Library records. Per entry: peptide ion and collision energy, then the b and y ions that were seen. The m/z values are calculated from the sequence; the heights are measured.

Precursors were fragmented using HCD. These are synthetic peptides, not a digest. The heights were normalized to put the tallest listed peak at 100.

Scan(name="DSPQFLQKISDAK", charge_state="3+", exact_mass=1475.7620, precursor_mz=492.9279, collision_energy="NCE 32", mz=[147.11,203.07,218.15,267.15,331.20,333.18,395.23,420.21,428.18,451.77,472.75,525.30,529.29,533.29,572.80,575.25,589.33,637.86,661.39,681.37,688.33,789.45,902.53,944.48,1049.60,1057.57,1177.66], height=[24,38,100,2,4,6,2,31,1,5,1,22,22,28,3,1,16,76,20,1,1,13,14,2,25,7,3], ion=["y1","b2","y2","y5 2+","y6 2+","y3","y7 2+","y4","b4","y8 2+","b8 2+","y9 2+","b9 2+","y5","b10 2+","b5","y10 2+","y11 2+","y6","y12 2+","b6","y7","y8","b8","y9","b9","y10"])

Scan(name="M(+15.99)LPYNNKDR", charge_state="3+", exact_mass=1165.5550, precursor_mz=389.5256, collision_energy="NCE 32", mz=[175.12,261.13,266.65,290.15,323.67,405.20,418.24,453.73,510.27,532.28,646.33,809.39], height=[100,21,4,42,7,25,24,63,4,25,81,71], ion=["y1","b2","y4 2+","y2","y5 2+","y6 2+","y3","y7 2+","y8 2+","y4","y5","y6"])

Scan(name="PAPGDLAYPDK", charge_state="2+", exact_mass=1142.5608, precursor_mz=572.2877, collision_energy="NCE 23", mz=[147.11,169.10,262.14,266.15,323.17,359.19,438.20,488.24,522.26,523.76,551.28,593.29,622.32,706.38,785.38,821.40,878.43,975.48,997.46,1046.52], height=[2,34,1,1,1,7,2,100,3,7,1,2,2,3,3,1,3,61,1,4], ion=["y1","b2","y2","b3","b4","y3","b5","y9 2+","y4","y10 2+","b6","y5","b7","y6","b8","y7","y8","y9","b10","y10"])

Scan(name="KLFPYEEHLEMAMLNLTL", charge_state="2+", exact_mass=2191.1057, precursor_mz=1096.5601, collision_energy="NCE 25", mz=[233.15,242.19,346.23,389.25,460.28,573.36,643.82,649.37,704.40,709.34,744.86,772.38,775.44,778.41,810.38,866.93,902.44,906.48,907.46,923.95,975.97,980.49,1031.01,1032.51,1035.52,1044.51,1148.61,1157.60,1286.64,1417.68,1488.72,1619.76], height=[8,2,3,15,6,7,2,2,4,3,24,1,3,4,24,31,1,3,6,77,3,100,61,3,2,5,1,7,6,3,1,1], ion=["y2","b2","y3","b3","y4","y5","b10 2+","b5","y6","b11 2+","b12 2+","y13 2+","y7","b6","b13 2+","b14 2+","y15 2+","y8","b7","b15 2+","y16 2+","b16 2+","b17 2+","y17 2+","y9","b8","y10","b9","b10","b11","b12","b13"])

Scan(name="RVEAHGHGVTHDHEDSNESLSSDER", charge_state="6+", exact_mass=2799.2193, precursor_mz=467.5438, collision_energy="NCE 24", mz=[175.12,253.61,297.13,304.16,325.67,385.22,394.20,419.19,461.71,506.22,521.58,559.92,588.93,593.25,626.95,669.96,698.97,706.34], height=[5,6,10,41,4,5,4,23,13,37,5,11,24,100,66,70,21,11], ion=["y1","y4 2+","y5 2+","y2","b6 2+","b3","b7 2+","y3","y8 2+","y4","b14 3+","b15 3+","b16 3+","y5","b17 3+","b18 3+","b19 3+","y6"])

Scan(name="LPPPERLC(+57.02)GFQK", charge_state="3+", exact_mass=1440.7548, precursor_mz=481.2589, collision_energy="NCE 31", mz=[147.11,211.14,240.13,275.17,454.74,567.79,616.32,639.29,664.84,908.48,1037.52,1134.57,1231.63], height=[10,7,3,2,1,35,100,1,9,1,1,8,1], ion=["y1","b2","y4 2+","y2","y7 2+","y9 2+","y10 2+","y5","y11 2+","y7","y8","y9","y10"])

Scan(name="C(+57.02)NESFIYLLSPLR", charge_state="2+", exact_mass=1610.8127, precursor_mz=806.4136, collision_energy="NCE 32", mz=[175.12,275.08,385.26,404.12,472.29,491.16,585.37,638.22,698.46,751.31,861.52,914.37,974.60,1027.46,1121.67,1208.70,1337.75,1451.79], height=[8,43,23,35,55,11,34,5,41,4,100,2,62,2,41,53,27,3], ion=["y1","b2","y3","b3","y4","b4","y5","b5","y6","b6","y7","b7","y8","b8","y9","y10","y11","y12"])

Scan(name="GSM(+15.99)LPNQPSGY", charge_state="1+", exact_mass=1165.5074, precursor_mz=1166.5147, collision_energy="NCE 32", mz=[145.06,182.08,239.10,292.10,326.13,405.18,423.19,502.23,551.25,616.28,665.29,744.33,762.34,841.39,875.43,928.42], height=[2,9,6,70,16,34,100,10,19,15,4,29,81,2,11,1], ion=["b2","y1","y2","b3","y3","b4","y4","b5","y5","b6","y6","b7","y7","b8","y8","b9"])

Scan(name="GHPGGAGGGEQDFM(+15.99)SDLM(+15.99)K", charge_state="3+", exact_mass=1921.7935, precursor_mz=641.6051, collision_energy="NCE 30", mz=[147.11,195.09,294.15,296.14,324.65,349.16,378.67,389.17,406.18,407.23,452.20,453.20,477.22,509.71,510.71,522.26,534.24,573.74,584.24,591.26,609.29,648.28,756.33,759.32,777.33,864.86,903.40,905.39,1018.42,1020.41,1167.48], height=[38,70,28,12,16,6,8,38,6,30,28,13,22,5,29,22,27,6,18,51,100,70,63,8,60,13,38,21,41,35,8], ion=["y1","b2","y2","b8 2+","b9 2+","b4","y6 2+","b10 2+","b5","y3","y7 2+","b11 2+","b6","y8 2+","b12 2+","y4","b7","y9 2+","b13 2+","b8","y5","b9","y6","y14 2+","b10","y17 2+","y7","b11","y8","b12","b13"])

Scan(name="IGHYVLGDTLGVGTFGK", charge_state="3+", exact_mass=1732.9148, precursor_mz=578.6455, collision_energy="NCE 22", mz=[147.11,171.11,204.13,304.67,308.17,333.18,342.20,351.20,370.71,389.73,428.22,440.25,452.25,471.24,478.75,497.76,509.27,526.27,535.29,563.80,570.30,582.82,608.34,613.33,632.35,641.84,665.36,683.39,692.37,740.41,765.90,778.45,794.41,855.44,879.49,956.48,994.52,1051.54,1069.57,1126.59], height=[1,1,4,2,1,2,1,3,1,8,5,3,4,2,28,1,35,14,9,14,6,1,14,4,1,1,100,5,1,3,1,11,1,6,2,24,1,2,1,5], ion=["y1","b2","y2","y6 2+","b3","y7 2+","b6 2+","y3","b7 2+","y8 2+","b8 2+","y9 2+","y4","b4","b9 2+","y10 2+","y5","y11 2+","b10 2+","b11 2+","b5","y12 2+","y6","b12 2+","y13 2+","b13 2+","y7","b6","b14 2+","b7","b15 2+","y8","b16 2+","b8","y9","b9","y10","y11","b10","b11"])

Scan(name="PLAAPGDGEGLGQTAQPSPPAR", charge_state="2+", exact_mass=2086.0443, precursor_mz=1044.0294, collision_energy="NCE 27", mz=[175.12,211.14,282.18,343.21,353.22,440.26,450.27,507.29,527.29,622.32,624.35,752.40,808.38,823.44,867.92,903.44,924.49,938.96,978.49,1035.51,1052.55,1109.57,1163.57,1222.65,1279.68,1335.65,1408.72,1463.71,1465.74,1580.77,1637.79,1647.80,1734.84], height=[4,13,50,3,62,27,5,4,2,14,52,12,4,7,100,28,10,4,5,22,3,18,3,4,12,2,3,10,19,3,3,3,35], ion=["y1","b2","b3","y3","b4","y4","b5","b6","y5","b7","y6","y7","b9","y8","y18 2+","y19 2+","y9","y20 2+","b11","b12","y10","y11","b13","y12","y13","b15","y14","b16","y15","y16","y17","b18","y18"])

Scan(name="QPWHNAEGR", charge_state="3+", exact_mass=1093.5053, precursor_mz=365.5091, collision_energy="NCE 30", mz=[175.12,181.10,216.61,232.14,342.16,361.18,432.22,435.20,546.26,683.32,869.40], height=[21,39,1,100,51,63,58,13,81,18,4], ion=["y1","y3 2+","y4 2+","y2","y6 2+","y3","y4","y7 2+","y5","y6","y7"])